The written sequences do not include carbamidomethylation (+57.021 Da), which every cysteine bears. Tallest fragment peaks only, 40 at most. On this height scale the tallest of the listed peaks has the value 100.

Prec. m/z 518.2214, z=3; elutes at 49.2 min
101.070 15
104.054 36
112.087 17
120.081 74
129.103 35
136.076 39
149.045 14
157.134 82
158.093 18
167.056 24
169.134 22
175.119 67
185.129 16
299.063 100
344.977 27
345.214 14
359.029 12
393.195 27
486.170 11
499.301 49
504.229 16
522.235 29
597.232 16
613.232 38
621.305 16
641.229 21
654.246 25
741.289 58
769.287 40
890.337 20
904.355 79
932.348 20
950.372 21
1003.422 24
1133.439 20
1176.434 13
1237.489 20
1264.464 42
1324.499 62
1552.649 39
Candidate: ALMTGEQYVESMR plus a calcium ion in place of two protons (+37.947 Da), site not determined
Probability: 0.90
Protein: 4-hydroxybutyryl-CoA dehydratase/vinylacetyl-CoA-Delta-isomerase (HMPREF9195_01869, A0AA87NQI7)
Residues: 2-14
Fragment matches:
m/z 101.070: Imm-Q
m/z 104.054: Imm-M
m/z 112.087: Imm-R-NH3
m/z 136.076: Imm-Y
m/z 157.134: a2
m/z 158.093: y1-NH3
m/z 175.119: y1
m/z 185.129: b2
m/z 393.195: y3
m/z 504.229: y4-H2O
m/z 522.235: y4
m/z 613.232: a6
m/z 621.305: y5
m/z 641.229: b6
m/z 741.289: a7
m/z 769.287: b7
m/z 904.355: a8
m/z 932.348: b8
m/z 1237.489: y10
m/z 1552.649: parent

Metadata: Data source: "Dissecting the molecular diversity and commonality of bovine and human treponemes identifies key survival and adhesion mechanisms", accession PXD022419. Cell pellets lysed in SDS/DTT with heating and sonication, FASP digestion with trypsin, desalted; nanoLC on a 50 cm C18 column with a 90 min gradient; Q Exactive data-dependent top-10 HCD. Experimental condition: material: cell pellet. Peptides were produced with trypsin as the protease. Mass spectrometer: Q Exactive.